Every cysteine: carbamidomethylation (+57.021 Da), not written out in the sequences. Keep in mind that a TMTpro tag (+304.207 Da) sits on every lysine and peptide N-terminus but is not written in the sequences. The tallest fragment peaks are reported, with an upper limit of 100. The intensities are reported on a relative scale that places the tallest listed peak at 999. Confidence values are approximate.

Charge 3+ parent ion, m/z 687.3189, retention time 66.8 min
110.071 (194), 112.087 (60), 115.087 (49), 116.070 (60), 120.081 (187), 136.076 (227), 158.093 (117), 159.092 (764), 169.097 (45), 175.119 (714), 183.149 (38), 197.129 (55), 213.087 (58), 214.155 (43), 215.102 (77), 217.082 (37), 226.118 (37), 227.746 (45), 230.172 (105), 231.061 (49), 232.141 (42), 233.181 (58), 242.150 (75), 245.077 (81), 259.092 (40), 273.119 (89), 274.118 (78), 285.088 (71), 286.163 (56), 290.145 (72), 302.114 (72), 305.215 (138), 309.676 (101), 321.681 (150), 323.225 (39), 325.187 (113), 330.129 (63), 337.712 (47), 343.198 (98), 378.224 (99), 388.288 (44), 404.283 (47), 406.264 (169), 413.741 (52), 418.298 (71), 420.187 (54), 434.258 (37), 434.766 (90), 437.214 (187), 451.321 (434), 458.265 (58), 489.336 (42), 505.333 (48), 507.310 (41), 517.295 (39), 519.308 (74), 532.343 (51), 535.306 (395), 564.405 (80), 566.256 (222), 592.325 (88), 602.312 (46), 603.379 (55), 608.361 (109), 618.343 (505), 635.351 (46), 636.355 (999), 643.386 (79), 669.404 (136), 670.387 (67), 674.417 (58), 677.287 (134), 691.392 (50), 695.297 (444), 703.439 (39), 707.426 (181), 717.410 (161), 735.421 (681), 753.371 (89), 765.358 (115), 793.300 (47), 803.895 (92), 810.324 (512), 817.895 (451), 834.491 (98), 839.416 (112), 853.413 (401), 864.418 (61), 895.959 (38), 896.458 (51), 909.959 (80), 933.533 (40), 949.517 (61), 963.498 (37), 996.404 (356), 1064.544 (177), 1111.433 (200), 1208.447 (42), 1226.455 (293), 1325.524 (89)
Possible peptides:
1. TETVVDDWDEEFDR (prob. 99%)
Modified residues: only the fixed ones; Precursor mass error: +0.3 ppm; Bond coverage: 13 of 13; Protein: Ubiquitin carboxyl-terminal hydrolase 36 (USP36, Q9P275); Measured neutral mass: 2058.935 Da; Order not shown by the fragments: none
Marked peaks:
112.087  imm. R-NH3
120.081  imm. F
158.093  y1-NH3
159.092  imm. W
175.119  y1
215.102  int VD
217.082  int DE-CO
231.061  int DD
245.077  int DE
259.092  int EE
273.119  y2-NH3
274.118  int DW-CO
290.145  y2
302.114  int DW
305.215  intact tag
330.129  int VDD
406.264  b1
420.187  y3-NH3
437.214  y3
507.310  a2
517.295  b2-H2O
535.306  b2
566.256  y4
608.361  a3
618.343  b3-H2O
636.355  b3
677.287  y5-H2O
695.297  y5
707.426  a4
717.410  b4-H2O
735.421  b4
793.300  y6-NH3
810.324  y6
834.491  b5
949.517  b6
996.404  y7
1064.544  b7
1111.433  y8
1208.447  y9-H2O
1226.455  y9
1325.524  y10

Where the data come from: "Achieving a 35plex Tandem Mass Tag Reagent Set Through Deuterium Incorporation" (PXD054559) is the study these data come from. Source species: Homo sapiens. The sample: material: cells. The enzyme used for digestion was trypsin. The experiment used HCD for fragmentation.